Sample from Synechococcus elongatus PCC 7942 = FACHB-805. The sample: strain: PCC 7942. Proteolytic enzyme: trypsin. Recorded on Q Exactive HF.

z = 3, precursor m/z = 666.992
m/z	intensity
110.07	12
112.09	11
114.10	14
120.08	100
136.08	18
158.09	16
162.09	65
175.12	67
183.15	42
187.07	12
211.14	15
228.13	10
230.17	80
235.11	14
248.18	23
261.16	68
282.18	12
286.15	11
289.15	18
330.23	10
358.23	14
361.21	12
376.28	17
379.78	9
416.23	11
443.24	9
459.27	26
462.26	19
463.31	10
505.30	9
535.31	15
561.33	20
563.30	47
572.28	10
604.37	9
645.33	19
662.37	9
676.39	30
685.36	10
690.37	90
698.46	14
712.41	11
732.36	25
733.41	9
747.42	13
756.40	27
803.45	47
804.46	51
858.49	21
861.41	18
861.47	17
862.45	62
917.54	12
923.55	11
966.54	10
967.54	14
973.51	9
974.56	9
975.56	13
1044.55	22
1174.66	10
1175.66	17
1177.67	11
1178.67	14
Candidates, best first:
#1 (tmt)-EGFIADFEESGEGVQR (confidence 99%)
Modified residues: a TMT 6/10/11-plex tag on the N-terminus
Calculated monoisotopic mass: 1997.9533 Da
Explained intensity: 37%
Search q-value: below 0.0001
Protein match: Small ribosomal subunit protein uS8 (rpsH, Q31L20)
Location: 43-58
Precursor neutral mass: 1997.954 Da
Order not shown by the fragments: E1-G2, F7-E8, G11-E12, G13-Q15
Assigned peaks:
- y1, 175.12
- y4, 459.27
- y6, 645.33
- y7, 732.36
- y8, 861.41
- b2, 416.23
- b3, 563.30
- b4, 676.39
- b5, 747.42
- b6, 862.45
- y1-NH3, 158.09
- y2-NH3, 286.15
- a3, 535.31
- imm(R-NH3), 112.09
- imm(F), 120.08
- whole tag, 230.17
Likely also present: (tmt)-QFVEQLLAR [z=2] - b2 505.30, b3 604.37, b4 733.41, b5 861.47, b6 974.56, y8 975.56